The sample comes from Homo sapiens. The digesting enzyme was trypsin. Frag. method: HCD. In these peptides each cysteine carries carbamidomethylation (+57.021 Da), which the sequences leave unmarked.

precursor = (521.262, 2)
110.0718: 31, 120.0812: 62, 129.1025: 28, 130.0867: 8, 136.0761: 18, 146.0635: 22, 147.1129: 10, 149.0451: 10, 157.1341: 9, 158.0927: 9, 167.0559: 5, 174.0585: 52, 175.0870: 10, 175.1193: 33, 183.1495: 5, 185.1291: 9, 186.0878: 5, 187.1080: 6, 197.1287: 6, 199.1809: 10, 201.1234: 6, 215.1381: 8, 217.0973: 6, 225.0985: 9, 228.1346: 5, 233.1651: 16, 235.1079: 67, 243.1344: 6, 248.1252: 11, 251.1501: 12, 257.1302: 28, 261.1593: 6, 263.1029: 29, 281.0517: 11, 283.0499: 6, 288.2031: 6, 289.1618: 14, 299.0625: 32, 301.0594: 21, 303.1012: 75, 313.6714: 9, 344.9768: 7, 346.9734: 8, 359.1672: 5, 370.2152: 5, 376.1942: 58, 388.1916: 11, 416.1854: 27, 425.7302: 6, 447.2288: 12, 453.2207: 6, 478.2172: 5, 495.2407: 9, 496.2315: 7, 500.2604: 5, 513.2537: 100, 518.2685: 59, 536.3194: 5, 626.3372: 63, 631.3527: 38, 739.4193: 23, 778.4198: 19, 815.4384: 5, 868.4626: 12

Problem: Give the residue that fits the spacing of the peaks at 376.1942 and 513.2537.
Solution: Measured gap 137.0595 versus residue mass 137.0589: a match to histidine (H).

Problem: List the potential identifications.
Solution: (ac)-MELLHSGGR, 99%

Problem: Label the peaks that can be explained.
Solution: 110.07: imm(H); 146.06: a1; 158.09: y1-NH3; 174.06: b1; 175.12: y1; 215.14: internal-EL-CO; 225.10: internal-HS; 243.13: internal-EL; 248.13: y5-H2O++; 251.15: internal-LH; 257.13: y5++; 289.16: y3; 303.10: b2; 313.67: y6++; 359.17: y4-NH3; 370.22: y7++; 376.19: y4; 388.19: a3; 416.19: b3; 425.73: y8-H2O++; 495.24: y5-H2O; 496.23: y5-NH3; 513.25: y5; 626.34: y6; 739.42: y7; 868.46: y8

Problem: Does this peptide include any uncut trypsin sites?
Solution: Missed cleavages: none.

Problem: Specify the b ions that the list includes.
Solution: b1, b2 and b3.

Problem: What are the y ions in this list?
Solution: y1, y3, y4, y5, y6, y7 and y8.